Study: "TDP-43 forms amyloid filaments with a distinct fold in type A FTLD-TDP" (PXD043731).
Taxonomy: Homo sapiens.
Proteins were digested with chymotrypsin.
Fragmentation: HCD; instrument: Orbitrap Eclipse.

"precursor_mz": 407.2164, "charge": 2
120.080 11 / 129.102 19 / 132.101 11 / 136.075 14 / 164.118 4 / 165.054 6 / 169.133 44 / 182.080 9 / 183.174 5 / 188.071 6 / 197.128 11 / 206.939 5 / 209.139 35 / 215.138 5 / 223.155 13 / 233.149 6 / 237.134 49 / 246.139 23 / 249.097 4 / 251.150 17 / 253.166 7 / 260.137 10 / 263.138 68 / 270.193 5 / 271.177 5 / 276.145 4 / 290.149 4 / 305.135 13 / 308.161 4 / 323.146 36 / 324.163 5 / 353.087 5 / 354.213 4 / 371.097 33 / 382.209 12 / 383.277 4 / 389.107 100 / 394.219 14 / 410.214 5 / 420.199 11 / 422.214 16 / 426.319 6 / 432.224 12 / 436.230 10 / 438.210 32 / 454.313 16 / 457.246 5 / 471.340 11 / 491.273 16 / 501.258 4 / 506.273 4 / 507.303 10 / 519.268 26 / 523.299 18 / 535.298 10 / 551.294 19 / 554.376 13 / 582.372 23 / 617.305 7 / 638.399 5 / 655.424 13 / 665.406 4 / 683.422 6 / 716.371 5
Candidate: HVSNIPF (prob. 0.40); PVGQHIY (prob. 0.25)
The evidence is split between these peptides.
What each peak is, taking the likeliest candidate:
mz,ion
263.138,y2
237.134,b2
209.139,a2
438.210,b4
551.294,b5
523.299,a5
420.199,b4-H2O
120.080,imm. F
410.214,a4
324.163,b3
276.145,b5++